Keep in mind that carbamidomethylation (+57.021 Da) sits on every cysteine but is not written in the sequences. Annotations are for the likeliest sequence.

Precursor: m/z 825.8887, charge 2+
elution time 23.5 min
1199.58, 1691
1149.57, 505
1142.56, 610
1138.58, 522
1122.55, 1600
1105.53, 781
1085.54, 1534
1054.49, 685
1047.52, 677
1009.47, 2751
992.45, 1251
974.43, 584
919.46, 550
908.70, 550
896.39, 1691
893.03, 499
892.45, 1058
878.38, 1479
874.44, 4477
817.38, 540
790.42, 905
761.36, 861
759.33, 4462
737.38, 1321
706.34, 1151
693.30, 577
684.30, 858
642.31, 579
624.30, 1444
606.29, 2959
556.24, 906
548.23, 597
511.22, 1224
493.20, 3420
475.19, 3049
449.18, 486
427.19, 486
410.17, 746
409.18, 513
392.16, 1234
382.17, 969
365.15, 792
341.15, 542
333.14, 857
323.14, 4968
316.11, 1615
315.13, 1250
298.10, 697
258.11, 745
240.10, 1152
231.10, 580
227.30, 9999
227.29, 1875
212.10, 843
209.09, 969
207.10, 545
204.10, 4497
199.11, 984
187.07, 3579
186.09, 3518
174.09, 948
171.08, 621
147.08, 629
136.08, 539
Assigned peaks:
323.14	b3-H2O
204.10	y2
874.44	b8-H2O
759.33	y8
187.07	y2-NH3
186.09	y2-H2O
1009.47	y10
896.39	y9
1199.58	b12-H2O
316.11	y3-NH3
1122.55	y11
1085.54	b10-H2O
878.38	y9-H2O
624.30	b6-H2O
737.38	b7-H2O
992.45	y10-NH3
315.13	y3-H2O
511.22	b5-H2O
240.10	int EQ-H2O
892.45	b8
199.11	a2
209.09	b2-H2O
556.24	int PNGGTE
761.36	y15(2+)
333.14	y3
212.10	int PN
1105.53	y11-NH3
410.17	b4-H2O
258.11	int EQ
1142.56	b11-H2O
548.23	y6
231.10	int TE
642.31	b6
341.15	b3
817.38	prec-NH3(2+)
427.19	int PNGGT
Best hit: EPNSTILHPNGGTEQG - 99%
Formula: C68H107N21O27
Theoretical neutral mass: 1649.7645 Da
Intensity explained: 61%
Protein: Plasma membrane ascorbate-dependent reductase CYBRD1 (CYBRD1, Q53TN4)
Residues: 229-244
Taxon: Homo sapiens
Precursor neutral mass: 1649.763 Da
Specificity: one end was not made by the enzyme

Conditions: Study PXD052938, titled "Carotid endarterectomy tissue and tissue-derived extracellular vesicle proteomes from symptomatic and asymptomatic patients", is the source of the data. The sample is from Homo sapiens. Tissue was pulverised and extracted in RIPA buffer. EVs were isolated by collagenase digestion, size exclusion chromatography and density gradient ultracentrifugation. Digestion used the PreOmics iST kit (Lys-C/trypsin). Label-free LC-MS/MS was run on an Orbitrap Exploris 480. The sample was digested using trypsin. Peptides were fragmented with HCD and the spectra were recorded on Orbitrap Exploris 480.